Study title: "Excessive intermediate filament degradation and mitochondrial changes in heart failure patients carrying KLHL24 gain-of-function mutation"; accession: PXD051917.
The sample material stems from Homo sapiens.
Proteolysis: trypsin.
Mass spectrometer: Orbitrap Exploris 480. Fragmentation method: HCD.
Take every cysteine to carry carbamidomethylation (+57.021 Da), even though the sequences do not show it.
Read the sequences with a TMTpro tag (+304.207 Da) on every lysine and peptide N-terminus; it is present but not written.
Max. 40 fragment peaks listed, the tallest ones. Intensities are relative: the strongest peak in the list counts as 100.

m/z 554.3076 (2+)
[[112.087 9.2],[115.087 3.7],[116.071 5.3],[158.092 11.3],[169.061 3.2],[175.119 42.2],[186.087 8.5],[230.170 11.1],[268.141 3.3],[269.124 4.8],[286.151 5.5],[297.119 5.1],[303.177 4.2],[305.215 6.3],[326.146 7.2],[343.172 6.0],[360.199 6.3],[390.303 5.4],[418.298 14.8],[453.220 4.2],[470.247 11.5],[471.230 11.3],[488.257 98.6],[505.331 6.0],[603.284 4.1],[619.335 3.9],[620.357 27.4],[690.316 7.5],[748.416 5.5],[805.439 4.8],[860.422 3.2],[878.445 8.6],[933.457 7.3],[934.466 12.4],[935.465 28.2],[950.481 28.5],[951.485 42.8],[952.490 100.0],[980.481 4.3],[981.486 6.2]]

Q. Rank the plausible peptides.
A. ISDQGQR (secure)

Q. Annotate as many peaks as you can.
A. y4 at 488.257, y1 at 175.119, b3 at 620.357, b1 at 418.298, y4-H2O at 470.247, y4-NH3 at 471.230, y1-NH3 at 158.092, immonium R-NH3 at 112.087, int(QG) at 186.087, y6 at 690.316, tag ion at 305.215, y3 at 360.199, y3-NH3 at 343.172, b2 at 505.331, y2-NH3 at 286.151, b4 at 748.416, a1 at 390.303, b5 at 805.439, y2 at 303.177, y5 at 603.284

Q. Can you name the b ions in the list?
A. b1, b2, b3, b4 and b5.

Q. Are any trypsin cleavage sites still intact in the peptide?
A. Missed sites: 0.

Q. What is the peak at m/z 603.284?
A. The ion y5 accounts for m/z 603.284: the last 5 residues (DQGQR), charge 1+.